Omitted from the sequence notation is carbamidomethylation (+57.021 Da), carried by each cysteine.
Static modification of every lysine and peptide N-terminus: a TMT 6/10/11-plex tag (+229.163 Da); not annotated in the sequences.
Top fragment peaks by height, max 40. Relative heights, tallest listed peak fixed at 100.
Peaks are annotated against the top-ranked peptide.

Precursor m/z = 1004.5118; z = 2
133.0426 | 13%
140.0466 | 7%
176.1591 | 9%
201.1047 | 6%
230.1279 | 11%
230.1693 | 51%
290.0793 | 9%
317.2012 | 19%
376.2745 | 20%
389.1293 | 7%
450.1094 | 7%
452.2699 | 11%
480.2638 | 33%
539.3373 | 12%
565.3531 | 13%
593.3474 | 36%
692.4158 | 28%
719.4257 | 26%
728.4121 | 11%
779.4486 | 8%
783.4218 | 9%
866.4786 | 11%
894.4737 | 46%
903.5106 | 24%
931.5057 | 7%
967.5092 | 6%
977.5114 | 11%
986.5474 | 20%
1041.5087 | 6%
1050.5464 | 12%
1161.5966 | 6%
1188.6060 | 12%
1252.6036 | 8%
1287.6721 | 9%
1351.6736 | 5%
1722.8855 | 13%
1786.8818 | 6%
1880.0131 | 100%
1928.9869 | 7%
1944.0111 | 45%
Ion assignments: 376.2745: y1, 539.3373: y2, 783.4218: y4, 967.5092: y6, 317.2012: b1, 480.2638: b2, 593.3474: b3, 692.4158: b4, 779.4486: b5, 894.4737: b6, 1041.5087: b7, 719.4257: y4-CH4SO, 903.5106: y6-CH4SO, 1050.5464: y7-CH4SO, 1252.6036: y9-CH4SO, 1351.6736: y10-CH4SO, 977.5114: b7-CH4SO, 1161.5966: b9-CH4SO, 452.2699: a2, 565.3531: a3, 866.4786: a6, 230.1693: tag ion
Interpretation: SYIVSDM[+15.9949]PSPM[+15.9949]YK 0.99
Modifications: oxidation on M7 and oxidation on M11
Monoisotopic mass: 2007.0099 Da
Intensity explained: 58%
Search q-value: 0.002
Species: Nematostella vectensis
Observed mass: 2007.009 Da
Residues whose order the peaks leave open: P8-S9, P10-M11

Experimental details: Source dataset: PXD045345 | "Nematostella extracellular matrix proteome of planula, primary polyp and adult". Sample source (organism): Nematostella vectensis. Conditions of this sample: material: decellularized mesoglea (extracellular matrix). Protease for the digest: trypsin. Instrument = Q Exactive.